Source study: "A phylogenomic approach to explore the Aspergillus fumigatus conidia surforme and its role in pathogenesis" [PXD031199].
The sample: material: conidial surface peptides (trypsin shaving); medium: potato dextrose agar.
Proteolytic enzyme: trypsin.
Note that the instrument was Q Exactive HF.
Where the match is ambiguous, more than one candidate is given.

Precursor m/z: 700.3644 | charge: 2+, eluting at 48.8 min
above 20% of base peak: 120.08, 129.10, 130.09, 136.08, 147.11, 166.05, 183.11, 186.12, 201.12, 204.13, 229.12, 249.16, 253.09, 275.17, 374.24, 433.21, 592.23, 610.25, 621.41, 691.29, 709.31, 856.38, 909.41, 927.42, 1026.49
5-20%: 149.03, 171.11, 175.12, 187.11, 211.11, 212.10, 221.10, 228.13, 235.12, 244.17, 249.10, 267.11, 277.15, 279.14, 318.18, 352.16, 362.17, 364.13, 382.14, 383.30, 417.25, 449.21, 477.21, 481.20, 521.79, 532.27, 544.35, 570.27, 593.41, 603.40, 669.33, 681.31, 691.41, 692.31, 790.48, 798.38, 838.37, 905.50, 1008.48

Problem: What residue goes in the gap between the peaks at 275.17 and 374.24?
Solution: That is a gap of 99.07, so it matches valine (V) (residue mass 99.07).

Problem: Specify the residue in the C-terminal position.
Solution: K, that is, lysine.

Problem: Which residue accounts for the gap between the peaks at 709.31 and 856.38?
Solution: Peak-to-peak difference 147.07; matches phenylalanine (F), residue mass 147.07.

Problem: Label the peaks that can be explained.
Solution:
147.11,y1 +K
204.13,y2 +G
275.17,y3 +A
374.24,y4 +V
544.35,y6 +AV
691.41,y7 +F
790.48,y8 +V
905.50,y9 +D
521.79,y10^2+ +H
229.12,b2 +EV
610.25,b5 +EHD
709.31,b6 +V
856.38,b7 +F
927.42,b8 +A
1026.49,b9 +V
129.10,y1-H2O
130.09,y1-NH3
186.12,y2-H2O
187.11,y2-NH3
211.11,b2-H2O
477.21,b4-H2O
592.23,b5-H2O
838.37,b7-H2O
909.41,b8-H2O
1008.48,b9-H2O
201.12,a2
171.11,int(AV)
228.13,int(VAG)
249.10,int(EH-H2O)
253.09,int(HD)
267.11,int(EH)
318.18,int(VFA)
352.16,int(HDV)
362.17,int(DVF)
364.13,int(EHD-H2O)
382.14,int(EHD)
433.21,int(DVFA)
481.20,int(VEHD)
120.08,Imm-F

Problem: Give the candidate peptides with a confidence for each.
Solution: EVEHDVFAVVAGK (99%)

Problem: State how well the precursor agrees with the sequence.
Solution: Against the calculated m/z of 700.3644, the error is -0.1 ppm.

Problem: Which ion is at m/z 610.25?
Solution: m/z 610.25 is b5: the first 5 residues (EVEHD), charge 1+.